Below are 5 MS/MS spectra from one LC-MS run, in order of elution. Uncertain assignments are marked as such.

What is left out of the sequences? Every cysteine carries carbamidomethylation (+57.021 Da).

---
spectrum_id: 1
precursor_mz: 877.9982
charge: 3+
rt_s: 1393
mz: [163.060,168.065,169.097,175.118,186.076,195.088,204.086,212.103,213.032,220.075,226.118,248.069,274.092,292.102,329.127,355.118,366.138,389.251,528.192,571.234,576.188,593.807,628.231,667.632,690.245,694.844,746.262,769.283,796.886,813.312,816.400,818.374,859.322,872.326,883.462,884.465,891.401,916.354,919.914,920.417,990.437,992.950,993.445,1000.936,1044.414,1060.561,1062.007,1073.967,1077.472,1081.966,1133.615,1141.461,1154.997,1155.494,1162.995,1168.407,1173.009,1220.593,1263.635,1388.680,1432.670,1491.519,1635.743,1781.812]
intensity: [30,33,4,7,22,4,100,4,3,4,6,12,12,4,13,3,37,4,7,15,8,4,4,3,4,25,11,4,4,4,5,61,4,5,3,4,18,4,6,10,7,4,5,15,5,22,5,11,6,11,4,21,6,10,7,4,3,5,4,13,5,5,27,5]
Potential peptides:
1. GHCLCGQCQCTEPGAFGEM[Oxidation]CEK	0.90
Explained intensity: 12%
What each peak is:
- b2, 195.088
- b3, 355.118
- y10^2, 571.234
- b5, 628.231
- b12^2, 746.262
- y6, 769.283
- b7, 813.312
- parent-NH3^3, 872.326
- y7, 916.354
- y9, 1044.414
- y10, 1141.461
- b12, 1491.519

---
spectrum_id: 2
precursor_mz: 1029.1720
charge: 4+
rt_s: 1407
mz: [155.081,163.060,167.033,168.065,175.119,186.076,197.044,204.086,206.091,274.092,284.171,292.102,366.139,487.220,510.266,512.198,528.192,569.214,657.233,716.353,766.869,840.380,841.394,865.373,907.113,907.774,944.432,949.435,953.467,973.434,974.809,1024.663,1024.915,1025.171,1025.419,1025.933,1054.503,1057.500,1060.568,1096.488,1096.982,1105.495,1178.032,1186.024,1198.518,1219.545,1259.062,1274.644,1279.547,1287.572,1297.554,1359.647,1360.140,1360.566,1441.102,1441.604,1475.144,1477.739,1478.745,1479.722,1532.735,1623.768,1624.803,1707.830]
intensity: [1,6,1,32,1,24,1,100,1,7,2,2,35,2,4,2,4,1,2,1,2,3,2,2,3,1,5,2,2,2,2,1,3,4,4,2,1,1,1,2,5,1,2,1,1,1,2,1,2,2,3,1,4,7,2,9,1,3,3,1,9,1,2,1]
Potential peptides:
1. QASEQENEDSMAEAPESNHPEDQETM[Oxidation]ETISQDPEHK	0.50
2. QASEQENEDSM[Oxidation]AEAPESNHPEDQETMETISQDPEHK	0.05
What each peak is for the leading candidate:
- y2, 284.171
- y4, 510.266
- y7, 840.380
- y22^3, 865.373
- y8, 953.467
- parent-H2O^4, 1024.663
- parent-NH3^4, 1024.915
- parent-NH3^4+i, 1025.171
- parent-NH3^4+2i, 1025.419
- y9, 1054.503
- y22^2, 1297.554

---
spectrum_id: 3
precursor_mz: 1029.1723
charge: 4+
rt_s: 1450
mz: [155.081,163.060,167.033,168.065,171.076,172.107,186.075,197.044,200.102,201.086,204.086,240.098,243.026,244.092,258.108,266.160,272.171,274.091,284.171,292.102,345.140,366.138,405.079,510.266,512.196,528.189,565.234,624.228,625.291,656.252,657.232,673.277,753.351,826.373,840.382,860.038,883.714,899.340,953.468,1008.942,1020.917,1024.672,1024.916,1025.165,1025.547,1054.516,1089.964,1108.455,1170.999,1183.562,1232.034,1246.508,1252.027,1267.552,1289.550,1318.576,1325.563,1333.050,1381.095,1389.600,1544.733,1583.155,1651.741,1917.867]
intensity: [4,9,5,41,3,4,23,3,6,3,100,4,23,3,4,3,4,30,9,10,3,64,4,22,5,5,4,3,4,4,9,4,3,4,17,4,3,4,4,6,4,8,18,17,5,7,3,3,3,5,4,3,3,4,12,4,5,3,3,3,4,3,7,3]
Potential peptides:
1. QASEQENEDSM[Oxidation]AEAPESNHPEDQETMETISQDPEHK	0.85
Explained intensity: 28%
What each peak is:
- a2, 172.107
- b2, 200.102
- y2-H2O, 266.160
- y2, 284.171
- internal SEQ, 345.140
- y4, 510.266
- internal PESNH, 565.234
- y5, 625.291
- b6-NH3, 656.252
- b6, 673.277
- y6, 753.351
- y7, 840.382
- y22^3, 860.038
- y23^3, 883.714
- b8-NH3, 899.340
- y8, 953.468
- parent-H2O^4, 1024.672
- parent-NH3^4, 1024.916
- parent-NH3^4+i, 1025.165
- y9, 1054.516
- y10, 1183.562
- y22^2, 1289.550
- y24^2, 1389.600

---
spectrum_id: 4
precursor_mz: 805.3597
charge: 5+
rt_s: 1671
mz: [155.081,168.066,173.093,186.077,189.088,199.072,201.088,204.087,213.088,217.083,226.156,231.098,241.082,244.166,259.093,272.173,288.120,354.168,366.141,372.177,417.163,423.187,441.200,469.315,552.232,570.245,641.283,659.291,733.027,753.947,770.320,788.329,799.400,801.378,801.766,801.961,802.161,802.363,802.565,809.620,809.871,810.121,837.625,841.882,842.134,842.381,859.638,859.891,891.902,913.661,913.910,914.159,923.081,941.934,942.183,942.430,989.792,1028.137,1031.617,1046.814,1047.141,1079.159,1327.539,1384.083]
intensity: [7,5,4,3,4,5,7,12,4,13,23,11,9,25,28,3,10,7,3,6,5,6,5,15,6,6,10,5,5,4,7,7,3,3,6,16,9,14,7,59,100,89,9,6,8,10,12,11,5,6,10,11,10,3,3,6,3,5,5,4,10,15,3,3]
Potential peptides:
1. EEISEAEPGGGSLGDGRPPEESAHEMM[Oxidation]EEEEEIPKPK	0.50
2. EEISEAEPGGGSLGDGRPPEESAHEM[Oxidation]MEEEEEIPKPK	0.40
What each peak is for the leading candidate:
- y2-H2O, 226.156
- a2, 231.098
- b2-H2O, 241.082
- y2, 244.166
- b2, 259.093
- internal SEA, 288.120
- b3-H2O, 354.168
- b3, 372.177
- internal SEAE, 417.163
- b4-H2O, 441.200
- y4, 469.315
- b5-H2O, 570.245
- b6-H2O, 641.283
- b6, 659.291
- b7-H2O, 770.320
- b7, 788.329
- parent-H2O^5, 801.766
- parent-NH3^5, 801.961
- parent-NH3^5+i, 802.161
- parent-NH3^5+2i, 802.363
- parent-NH3^5+3i, 802.565
- y24^3, 923.081
- y26^3, 989.792
- y29^3, 1046.814
- y29^3+i, 1047.141
- y30^3, 1079.159

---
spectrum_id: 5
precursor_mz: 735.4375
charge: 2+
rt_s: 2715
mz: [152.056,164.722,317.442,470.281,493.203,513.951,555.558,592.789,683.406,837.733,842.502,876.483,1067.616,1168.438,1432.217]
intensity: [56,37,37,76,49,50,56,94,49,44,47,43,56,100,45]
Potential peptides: unassigned

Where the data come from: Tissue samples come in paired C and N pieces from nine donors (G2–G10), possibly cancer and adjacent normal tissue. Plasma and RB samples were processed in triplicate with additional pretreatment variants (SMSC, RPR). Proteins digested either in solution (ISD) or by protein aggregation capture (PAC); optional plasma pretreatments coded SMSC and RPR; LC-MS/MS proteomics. Digest: trypsin. Ion dissociation was performed by HCD.